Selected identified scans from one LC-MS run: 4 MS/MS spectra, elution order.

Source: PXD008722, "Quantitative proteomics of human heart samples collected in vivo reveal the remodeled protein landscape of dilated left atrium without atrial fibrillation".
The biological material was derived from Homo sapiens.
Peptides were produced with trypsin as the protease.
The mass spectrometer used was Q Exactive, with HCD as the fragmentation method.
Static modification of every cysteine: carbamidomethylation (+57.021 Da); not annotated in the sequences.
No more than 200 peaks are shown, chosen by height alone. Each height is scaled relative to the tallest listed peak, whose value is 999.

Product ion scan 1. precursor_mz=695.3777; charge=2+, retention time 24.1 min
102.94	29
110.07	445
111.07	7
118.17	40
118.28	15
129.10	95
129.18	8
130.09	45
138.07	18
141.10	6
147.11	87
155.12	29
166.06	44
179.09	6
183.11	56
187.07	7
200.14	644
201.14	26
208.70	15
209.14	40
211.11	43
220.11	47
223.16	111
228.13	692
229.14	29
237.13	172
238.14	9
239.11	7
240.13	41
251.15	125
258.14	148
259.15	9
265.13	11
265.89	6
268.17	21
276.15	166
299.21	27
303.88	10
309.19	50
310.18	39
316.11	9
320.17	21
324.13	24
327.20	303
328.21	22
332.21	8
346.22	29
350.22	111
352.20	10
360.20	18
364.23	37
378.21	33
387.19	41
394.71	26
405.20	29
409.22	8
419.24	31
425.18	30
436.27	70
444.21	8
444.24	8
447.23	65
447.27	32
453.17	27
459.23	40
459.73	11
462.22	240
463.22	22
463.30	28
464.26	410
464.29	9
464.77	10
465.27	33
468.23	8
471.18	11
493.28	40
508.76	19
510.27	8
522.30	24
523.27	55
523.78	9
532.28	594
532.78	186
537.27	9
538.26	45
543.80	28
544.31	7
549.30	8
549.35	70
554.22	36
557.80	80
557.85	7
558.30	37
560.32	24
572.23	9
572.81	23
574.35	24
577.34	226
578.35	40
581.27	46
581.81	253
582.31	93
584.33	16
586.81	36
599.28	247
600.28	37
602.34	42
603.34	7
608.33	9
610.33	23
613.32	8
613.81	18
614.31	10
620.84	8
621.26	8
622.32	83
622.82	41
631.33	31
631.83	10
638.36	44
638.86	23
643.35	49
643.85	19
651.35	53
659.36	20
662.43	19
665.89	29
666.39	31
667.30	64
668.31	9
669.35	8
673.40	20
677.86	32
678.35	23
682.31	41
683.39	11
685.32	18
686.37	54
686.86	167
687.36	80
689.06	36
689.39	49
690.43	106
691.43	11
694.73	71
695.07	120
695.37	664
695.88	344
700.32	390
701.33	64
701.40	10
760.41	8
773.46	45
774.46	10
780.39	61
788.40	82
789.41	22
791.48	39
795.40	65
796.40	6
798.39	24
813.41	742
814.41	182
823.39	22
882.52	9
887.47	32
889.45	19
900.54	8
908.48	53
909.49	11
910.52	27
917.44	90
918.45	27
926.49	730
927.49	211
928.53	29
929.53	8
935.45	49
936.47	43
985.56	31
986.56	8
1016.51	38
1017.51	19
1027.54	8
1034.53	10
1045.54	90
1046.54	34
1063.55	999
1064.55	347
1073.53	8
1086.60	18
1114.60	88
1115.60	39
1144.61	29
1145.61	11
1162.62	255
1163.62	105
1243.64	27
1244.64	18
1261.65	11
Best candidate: NLVHIITHGEEK, 99%
Fragment assignments: 110.07 is imm. H; 111.07 is imm. H isotope; 129.10 is y1-H2O; 130.09 is y1-NH3; 147.11 is y1; 187.07 is int. GE; 200.14 is a2; 201.14 is a2 isotope; 209.14 is int. VH-CO; 211.11 is b2-NH3; 223.16 is int. HI-CO; 228.13 is b2; 229.14 is b2 isotope; 237.13 is int. VH; 238.14 is int. VH isotope; 239.11 is int. TH; 251.15 is int. HI; 258.14 is y2-H2O; 259.15 is y2-H2O isotope; 276.15 is y2; 299.21 is a3; 309.19 is b3-H2O; 310.18 is b3-NH3; 316.11 is int. GEE; 324.13 is int. HGE; 327.20 is b3; 328.21 is b3 isotope; 350.22 is int. LVH; 352.20 is int. ITH; 364.23 is int. HII; 387.19 is y3-H2O; 405.20 is y3; 409.22 is int. ITHG; 425.18 is int. THGE; 436.27 is a4; 444.21 is y4-H2O; 447.23 is b4-NH3; 453.17 is int. HGEE; 462.22 is y4; 463.22 is y4 isotope; 463.30 is int. LVHI; 464.26 is b4; 464.77 is b8 2+; 465.27 is b4 isotope; 493.28 is b9 2+; 523.27 is y9-H2O 2+; 523.78 is y9-H2O 2+ isotope; 532.28 is y9 2+; 532.78 is y9 2+ isotope; 549.35 is a5; 557.80 is b10 2+; 558.30 is b10 2+ isotope; 560.32 is b5-NH3; 572.81 is y10-H2O 2+; 577.34 is b5; 578.35 is b5 isotope; 581.27 is y5-H2O; 581.81 is y10 2+; 582.31 is y10 2+ isotope; 599.28 is y5; 600.28 is y5 isotope; 613.32 is b11-H2O 2+; 613.81 is b11-NH3 2+; 614.31 is b11-NH3 2+ isotope; 622.32 is b11 2+; 622.82 is b11 2+ isotope; 638.36 is y11 2+; 638.86 is y11 2+ isotope; 662.43 is a6; 673.40 is b6-NH3; 682.31 is y6-H2O; 686.37 is precursor-H2O 2+; 686.86 is precursor-NH3 2+; 687.36 is precursor-NH3 2+ isotope; 690.43 is b6; 691.43 is b6 isotope; 695.37 is precursor 2+; 695.88 is precursor 2+ isotope; 700.32 is y6; 701.33 is y6 isotope; 773.46 is b7-H2O; 774.46 is b7-H2O isotope; 791.48 is b7; 795.40 is y7-H2O; 796.40 is y7-H2O isotope; 813.41 is y7; 814.41 is y7 isotope; 900.54 is a8; 908.48 is y8-H2O; 909.49 is y8-H2O isotope; 910.52 is b8-H2O; 926.49 is y8; 927.49 is y8 isotope; 928.53 is b8; 929.53 is b8 isotope; 985.56 is b9; 986.56 is b9 isotope; 1045.54 is y9-H2O; 1046.54 is y9-H2O isotope; 1063.55 is y9; 1064.55 is y9 isotope; 1086.60 is a10; 1114.60 is b10; 1115.60 is b10 isotope; 1144.61 is y10-H2O; 1145.61 is y10-H2O isotope; 1162.62 is y10; 1163.62 is y10 isotope; 1243.64 is b11; 1244.64 is b11 isotope

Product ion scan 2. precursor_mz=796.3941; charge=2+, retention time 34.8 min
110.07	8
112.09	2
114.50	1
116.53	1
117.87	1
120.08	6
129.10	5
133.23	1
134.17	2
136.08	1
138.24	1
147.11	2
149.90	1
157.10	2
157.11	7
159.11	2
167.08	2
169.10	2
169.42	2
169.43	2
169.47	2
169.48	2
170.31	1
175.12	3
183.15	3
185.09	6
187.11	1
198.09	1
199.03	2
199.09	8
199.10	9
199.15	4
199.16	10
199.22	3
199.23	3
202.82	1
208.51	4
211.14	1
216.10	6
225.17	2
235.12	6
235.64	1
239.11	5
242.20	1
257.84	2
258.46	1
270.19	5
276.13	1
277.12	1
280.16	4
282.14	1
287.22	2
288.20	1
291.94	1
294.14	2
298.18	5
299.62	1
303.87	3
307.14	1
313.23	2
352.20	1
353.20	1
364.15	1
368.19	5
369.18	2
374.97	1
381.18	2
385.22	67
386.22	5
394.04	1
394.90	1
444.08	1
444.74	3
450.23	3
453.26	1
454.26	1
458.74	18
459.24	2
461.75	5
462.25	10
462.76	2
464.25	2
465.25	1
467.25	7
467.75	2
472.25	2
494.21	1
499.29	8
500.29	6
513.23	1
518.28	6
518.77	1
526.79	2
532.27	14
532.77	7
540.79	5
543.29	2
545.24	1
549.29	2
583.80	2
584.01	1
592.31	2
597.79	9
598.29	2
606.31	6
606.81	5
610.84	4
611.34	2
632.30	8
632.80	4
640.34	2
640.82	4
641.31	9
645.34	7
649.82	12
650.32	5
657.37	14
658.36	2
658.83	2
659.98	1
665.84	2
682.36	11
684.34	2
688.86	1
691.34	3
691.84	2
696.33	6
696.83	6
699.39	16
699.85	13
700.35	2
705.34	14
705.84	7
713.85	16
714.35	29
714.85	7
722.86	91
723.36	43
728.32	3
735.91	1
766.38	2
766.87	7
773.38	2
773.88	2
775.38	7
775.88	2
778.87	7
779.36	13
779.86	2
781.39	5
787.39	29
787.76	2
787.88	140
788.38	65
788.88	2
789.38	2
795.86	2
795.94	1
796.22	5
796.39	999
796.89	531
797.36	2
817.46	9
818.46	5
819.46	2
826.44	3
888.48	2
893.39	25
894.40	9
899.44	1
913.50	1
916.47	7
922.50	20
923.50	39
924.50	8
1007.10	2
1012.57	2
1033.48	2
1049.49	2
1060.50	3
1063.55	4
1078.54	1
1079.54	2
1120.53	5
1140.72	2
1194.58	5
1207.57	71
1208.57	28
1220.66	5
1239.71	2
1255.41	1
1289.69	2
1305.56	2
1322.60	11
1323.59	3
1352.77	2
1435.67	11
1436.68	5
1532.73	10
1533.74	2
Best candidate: RLDSARPHFMSQF, 99%
Fragment assignments: 110.07 is imm. H; 112.09 is imm. R-NH3; 120.08 is imm. F; 216.10 is int. SQ; 235.12 is int. PH; 242.20 is a2; 270.19 is b2; 276.13 is y2-H2O; 277.12 is y2-NH3; 294.14 is y2; 364.15 is y3-NH3; 368.19 is b3-NH3; 381.18 is y3; 385.22 is b3; 386.22 is b3 isotope; 458.74 is b8-NH3 2+; 459.24 is b8-NH3 2+ isotope; 462.25 is int. ARPH; 467.25 is b8 2+; 467.75 is b8 2+ isotope; 472.25 is b4; 494.21 is y4-H2O; 513.23 is int. PHFM; 532.27 is b9-NH3 2+; 532.77 is b9-NH3 2+ isotope; 540.79 is b9 2+; 543.29 is b5; 597.79 is b10-NH3 2+; 598.29 is b10-NH3 2+ isotope; 606.31 is b10 2+; 606.81 is b10 2+ isotope; 640.82 is b11-H2O 2+; 641.31 is b11-NH3 2+; 649.82 is b11 2+; 650.32 is b11 2+ isotope; 682.36 is b6-NH3; 699.39 is b6; 705.34 is b12-NH3 2+; 705.84 is b12-NH3 2+ isotope; 713.85 is b12 2+; 728.32 is int. PHFMSQ; 787.39 is precursor-H2O 2+; 787.88 is precursor-NH3 2+; 788.38 is precursor-NH3 2+ isotope; 788.88 is precursor-NH3 2+ 2nd isotope; 789.38 is precursor-NH3 2+ 3rd isotope; 796.39 is precursor 2+; 796.89 is precursor 2+ isotope; 893.39 is y7; 894.40 is y7 isotope; 916.47 is b8-NH3; 1049.49 is y8; 1063.55 is b9-NH3; 1120.53 is y9; 1194.58 is b10-NH3; 1207.57 is y10; 1208.57 is y10 isotope; 1305.56 is y11-NH3; 1322.60 is y11; 1323.59 is y11 isotope; 1435.67 is y12; 1436.68 is y12 isotope

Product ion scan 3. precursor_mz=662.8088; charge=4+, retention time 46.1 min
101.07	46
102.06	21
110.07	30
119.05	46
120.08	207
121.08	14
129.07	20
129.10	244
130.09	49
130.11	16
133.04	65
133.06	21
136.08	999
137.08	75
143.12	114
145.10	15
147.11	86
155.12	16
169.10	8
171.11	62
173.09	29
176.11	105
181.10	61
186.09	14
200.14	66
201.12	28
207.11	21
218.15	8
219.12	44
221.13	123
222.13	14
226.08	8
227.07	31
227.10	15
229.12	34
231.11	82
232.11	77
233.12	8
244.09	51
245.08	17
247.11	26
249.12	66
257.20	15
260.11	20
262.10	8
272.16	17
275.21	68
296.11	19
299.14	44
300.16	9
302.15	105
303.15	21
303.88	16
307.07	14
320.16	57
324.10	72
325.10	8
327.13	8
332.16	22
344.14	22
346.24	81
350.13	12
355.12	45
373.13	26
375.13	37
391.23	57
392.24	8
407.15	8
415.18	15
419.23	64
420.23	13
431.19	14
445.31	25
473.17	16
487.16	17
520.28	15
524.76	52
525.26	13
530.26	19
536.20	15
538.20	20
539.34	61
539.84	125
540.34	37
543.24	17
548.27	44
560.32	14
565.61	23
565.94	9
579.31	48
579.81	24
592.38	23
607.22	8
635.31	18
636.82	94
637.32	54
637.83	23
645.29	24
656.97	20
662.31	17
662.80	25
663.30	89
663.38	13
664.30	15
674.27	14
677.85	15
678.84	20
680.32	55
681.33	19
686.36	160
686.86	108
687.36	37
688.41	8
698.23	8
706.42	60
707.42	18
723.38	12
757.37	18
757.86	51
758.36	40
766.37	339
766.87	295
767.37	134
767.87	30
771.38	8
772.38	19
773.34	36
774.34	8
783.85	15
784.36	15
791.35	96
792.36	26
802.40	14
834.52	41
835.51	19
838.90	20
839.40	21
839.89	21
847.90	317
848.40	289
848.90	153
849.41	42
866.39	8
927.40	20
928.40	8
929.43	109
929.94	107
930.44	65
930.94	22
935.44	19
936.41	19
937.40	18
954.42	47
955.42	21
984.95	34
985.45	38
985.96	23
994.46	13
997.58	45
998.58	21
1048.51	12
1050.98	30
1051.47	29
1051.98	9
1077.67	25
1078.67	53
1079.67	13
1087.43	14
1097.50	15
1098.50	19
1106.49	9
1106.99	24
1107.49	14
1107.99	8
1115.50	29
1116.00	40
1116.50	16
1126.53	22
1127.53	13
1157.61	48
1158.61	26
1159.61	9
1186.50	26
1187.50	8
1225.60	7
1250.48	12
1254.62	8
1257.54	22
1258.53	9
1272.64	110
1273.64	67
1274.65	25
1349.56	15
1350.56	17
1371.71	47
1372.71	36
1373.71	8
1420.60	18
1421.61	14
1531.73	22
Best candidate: FTAVEDQYYCVDCYKNFVAKK, 99%
Fragment assignments: 101.07 is imm. Q; 102.06 is imm. E; 120.08 is imm. F; 121.08 is imm. F isotope; 129.10 is y1-H2O; 130.09 is y1-NH3; 130.11 is y1-H2O isotope; 133.04 is imm. C(cam); 136.08 is imm. Y; 137.08 is imm. Y isotope; 143.12 is int. AV-CO; 145.10 is int. TA-CO; 147.11 is y1; 171.11 is int. AV; 173.09 is int. TA; 200.14 is int. AK; 201.12 is int. VE-CO; 221.13 is a2; 222.13 is a2 isotope; 227.07 is int. ED-H2O; 229.12 is int. VE; 231.11 is b2-H2O; 232.11 is int. CV-CO; 233.12 is int. CV-CO isotope; 244.09 is int. DQ; 245.08 is int. ED; 249.12 is b2; 257.20 is y2-H2O; 260.11 is int. CV; 272.16 is int. TAV; 275.21 is y2; 296.11 is int. YC-CO; 299.14 is int. YY-CO; 300.16 is int. AVE; 302.15 is b3-H2O; 303.15 is b3-H2O isotope; 320.16 is b3; 324.10 is int. YC; 325.10 is int. YC isotope; 327.13 is int. YY; 344.14 is int. VED; 346.24 is y3; 355.12 is int. EDQ-H2O; 373.13 is int. EDQ; 375.13 is int. CVD; 391.23 is a4; 392.24 is a4 isotope; 407.15 is int. DQY; 415.18 is int. AVED; 419.23 is b4; 420.23 is b4 isotope; 445.31 is y4; 487.16 is int. YYC; 520.28 is a5; 530.26 is b5-H2O; 536.20 is int. EDQY; 538.20 is int. YCVD; 548.27 is b5; 565.61 is y13 3+; 565.94 is y13 3+ isotope; 579.31 is y9 2+; 579.81 is y9 2+ isotope; 592.38 is y5; 636.82 is y10 2+; 637.32 is y10 2+ isotope; 637.83 is y10 2+ 2nd isotope; 645.29 is b6-H2O; 686.36 is y11 2+; 686.86 is y11 2+ isotope; 687.36 is y11 2+ 2nd isotope; 706.42 is y6; 707.42 is y6 isotope; 757.37 is y12-H2O 2+; 757.86 is y12-NH3 2+; 758.36 is y12-NH3 2+ isotope; 766.37 is y12 2+; 766.87 is y12 2+ isotope; 767.37 is y12 2+ 2nd isotope; 767.87 is y12 2+ 3rd isotope; 773.34 is b7-H2O; 774.34 is b7-H2O isotope; 791.35 is b7; 792.36 is b7 isotope; 834.52 is y7; 838.90 is y13-H2O 2+; 839.40 is y13-H2O 2+ isotope; 839.89 is y13-H2O 2+ 2nd isotope; 847.90 is y13 2+; 848.40 is y13 2+ isotope; 848.90 is y13 2+ 2nd isotope; 849.41 is y13 2+ 3rd isotope; 929.43 is y14 2+; 929.94 is y14 2+ isotope; 930.44 is y14 2+ 2nd isotope; 930.94 is y14 2+ 3rd isotope; 936.41 is b8-H2O; 954.42 is b8; 955.42 is b8 isotope; 984.95 is y15-NH3 2+; 985.45 is y15-NH3 2+ isotope; 985.96 is y15-NH3 2+ 2nd isotope; 997.58 is y8; 998.58 is y8 isotope; 1050.98 is y16 2+; 1051.47 is y16 2+ isotope; 1051.98 is y16 2+ 2nd isotope; 1106.49 is y17-H2O 2+; 1106.99 is y17-NH3 2+; 1107.49 is y17-NH3 2+ isotope; 1107.99 is y17-NH3 2+ 2nd isotope; 1115.50 is y17 2+; 1116.00 is y17 2+ isotope; 1116.50 is y17 2+ 2nd isotope; 1157.61 is y9; 1158.61 is y9 isotope; 1159.61 is y9 2nd isotope; 1254.62 is y10-H2O; 1272.64 is y10; 1273.64 is y10 isotope; 1274.65 is y10 2nd isotope; 1371.71 is y11; 1372.71 is y11 isotope; 1373.71 is y11 2nd isotope; 1531.73 is y12

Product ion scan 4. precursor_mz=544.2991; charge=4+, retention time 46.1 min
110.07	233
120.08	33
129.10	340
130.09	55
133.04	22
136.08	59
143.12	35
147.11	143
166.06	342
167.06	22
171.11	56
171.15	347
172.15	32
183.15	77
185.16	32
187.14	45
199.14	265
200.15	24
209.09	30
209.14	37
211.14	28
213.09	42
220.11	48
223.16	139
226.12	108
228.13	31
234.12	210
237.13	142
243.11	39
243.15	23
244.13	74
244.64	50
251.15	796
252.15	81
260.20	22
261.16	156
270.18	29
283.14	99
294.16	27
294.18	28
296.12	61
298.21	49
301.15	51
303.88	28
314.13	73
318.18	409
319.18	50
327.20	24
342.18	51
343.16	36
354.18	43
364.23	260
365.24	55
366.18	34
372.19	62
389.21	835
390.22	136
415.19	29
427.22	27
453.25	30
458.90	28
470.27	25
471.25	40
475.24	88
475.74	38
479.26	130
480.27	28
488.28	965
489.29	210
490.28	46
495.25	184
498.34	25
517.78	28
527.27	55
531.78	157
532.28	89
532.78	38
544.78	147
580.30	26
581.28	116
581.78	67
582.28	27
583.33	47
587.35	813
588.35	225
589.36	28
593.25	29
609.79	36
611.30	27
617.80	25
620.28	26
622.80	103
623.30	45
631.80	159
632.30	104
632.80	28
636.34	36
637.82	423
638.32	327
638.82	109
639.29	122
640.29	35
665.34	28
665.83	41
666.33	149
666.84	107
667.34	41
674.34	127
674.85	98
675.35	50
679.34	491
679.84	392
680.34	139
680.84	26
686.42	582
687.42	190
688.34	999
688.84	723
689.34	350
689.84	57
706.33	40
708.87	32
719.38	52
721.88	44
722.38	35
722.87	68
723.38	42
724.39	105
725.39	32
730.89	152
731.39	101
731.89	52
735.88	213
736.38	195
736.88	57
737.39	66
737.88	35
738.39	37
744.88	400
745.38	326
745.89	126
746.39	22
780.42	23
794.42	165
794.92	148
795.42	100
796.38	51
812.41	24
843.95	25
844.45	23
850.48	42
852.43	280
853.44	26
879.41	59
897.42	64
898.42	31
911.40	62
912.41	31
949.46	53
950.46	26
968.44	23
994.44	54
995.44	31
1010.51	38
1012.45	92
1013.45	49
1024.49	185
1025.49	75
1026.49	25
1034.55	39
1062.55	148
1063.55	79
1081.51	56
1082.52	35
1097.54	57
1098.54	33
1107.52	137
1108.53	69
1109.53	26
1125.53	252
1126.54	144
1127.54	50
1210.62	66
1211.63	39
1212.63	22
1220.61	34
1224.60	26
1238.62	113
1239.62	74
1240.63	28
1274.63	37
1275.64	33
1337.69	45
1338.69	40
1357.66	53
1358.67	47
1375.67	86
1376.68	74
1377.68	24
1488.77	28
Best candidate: IHLDCPGRIPDTIVVVAGNK, 99%
Fragment assignments: 110.07 is imm. H; 129.10 is y1-H2O; 130.09 is y1-NH3; 133.04 is imm. C(cam); 143.12 is int. VA-CO; 147.11 is y1; 171.11 is int. VA; 171.15 is int. VV-CO; 172.15 is int. VV-CO isotope; 183.15 is int. IP-CO; 199.14 is int. VV; 200.15 is int. VV isotope; 211.14 is int. IP; 213.09 is int. PD; 223.16 is a2; 228.13 is int. VAG; 243.11 is int. AGN; 243.15 is y2-H2O; 244.13 is y2-NH3; 244.64 is y5 2+; 251.15 is b2; 252.15 is b2 isotope; 261.16 is y2; 270.18 is int. VVA; 294.18 is y6 2+; 296.12 is int. PDT-H2O; 298.21 is int. VVV; 301.15 is y3-NH3; 314.13 is int. PDT; 318.18 is y3; 319.18 is y3 isotope; 327.20 is int. VVAG; 342.18 is int. VAGN; 364.23 is b3; 365.24 is b3 isotope; 366.18 is int. HLD; 372.19 is y4-NH3; 389.21 is y4; 390.22 is y4 isotope; 427.22 is int. IPDT; 471.25 is y5-NH3; 475.24 is b8 2+; 475.74 is b8 2+ isotope; 479.26 is b4; 480.27 is b4 isotope; 488.28 is y5; 489.29 is y5 isotope; 490.28 is y5 2nd isotope; 531.78 is b9 2+; 532.28 is b9 2+ isotope; 532.78 is b9 2+ 2nd isotope; 580.30 is b10 2+; 587.35 is y6; 588.35 is y6 isotope; 589.36 is y6 2nd isotope; 611.30 is a5; 636.34 is int. PGRIPD; 637.82 is b11 2+; 638.32 is b11 2+ isotope; 638.82 is b11 2+ 2nd isotope; 639.29 is b5; 640.29 is b5 isotope; 679.34 is b12-H2O 2+; 679.84 is b12-H2O 2+ isotope; 680.34 is b12-H2O 2+ 2nd isotope; 680.84 is b12-H2O 2+ 3rd isotope; 686.42 is y7; 687.42 is y7 isotope; 688.34 is b12 2+; 688.84 is b12 2+ isotope; 689.34 is b12 2+ 2nd isotope; 689.84 is b12 2+ 3rd isotope; 725.39 is precursor 3+; 735.88 is b13-H2O 2+; 736.38 is b13-H2O 2+ isotope; 736.88 is b13-H2O 2+ 2nd isotope; 744.88 is b13 2+; 745.38 is b13 2+ isotope; 745.89 is b13 2+ 2nd isotope; 746.39 is b13 2+ 3rd isotope; 794.42 is b14 2+; 794.92 is b14 2+ isotope; 795.42 is b14 2+ 2nd isotope; 843.95 is b15 2+; 844.45 is b15 2+ isotope; 949.46 is b8; 950.46 is b8 isotope; 1034.55 is a9; 1062.55 is b9; 1063.55 is b9 isotope; 1274.63 is b11; 1275.64 is b11 isotope; 1357.66 is b12-H2O; 1358.67 is b12-H2O isotope; 1375.67 is b12; 1376.68 is b12 isotope; 1377.68 is b12 2nd isotope; 1488.77 is b13